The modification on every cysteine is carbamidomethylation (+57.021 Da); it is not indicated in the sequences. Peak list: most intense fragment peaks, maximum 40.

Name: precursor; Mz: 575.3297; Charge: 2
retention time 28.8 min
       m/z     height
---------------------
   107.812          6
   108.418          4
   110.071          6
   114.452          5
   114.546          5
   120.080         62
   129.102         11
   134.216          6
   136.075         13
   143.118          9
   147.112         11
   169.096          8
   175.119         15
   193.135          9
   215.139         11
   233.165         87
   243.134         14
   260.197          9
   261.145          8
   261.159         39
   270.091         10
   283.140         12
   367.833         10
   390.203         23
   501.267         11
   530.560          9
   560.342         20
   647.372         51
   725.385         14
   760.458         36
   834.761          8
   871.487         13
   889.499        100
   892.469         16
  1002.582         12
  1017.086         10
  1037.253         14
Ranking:
1. FLELSGDKLK - 99%
Modified residues: none
Chemical formula: C53H88N12O16
Bond coverage: 7 of 9
Organism: Flavobacterium johnsoniae
Observed mass: 1148.645 Da
Order taken from the database: G6-K8
Matched peaks: y1 at 147.112 | y2 at 260.197 | y5 at 560.342 | y6 at 647.372 | y7 at 760.458 | y8 at 889.499 | y9 at 1002.582 | b2 at 261.159 | b3 at 390.203 | y1-18 at 129.102 | y8-18 at 871.487 | a2 at 233.165 | LE-28 internal at 215.139 | LE internal at 243.134 | F immonium at 120.080

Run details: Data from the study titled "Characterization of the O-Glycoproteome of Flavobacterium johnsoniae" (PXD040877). Sample from Flavobacterium johnsoniae UW101. Recorded for this sample: strain: UW101; extract: SDS-PAGE gel bands, trypsin digest. Digestion enzyme: trypsin. The peptides were measured on Orbitrap Fusion Lumos.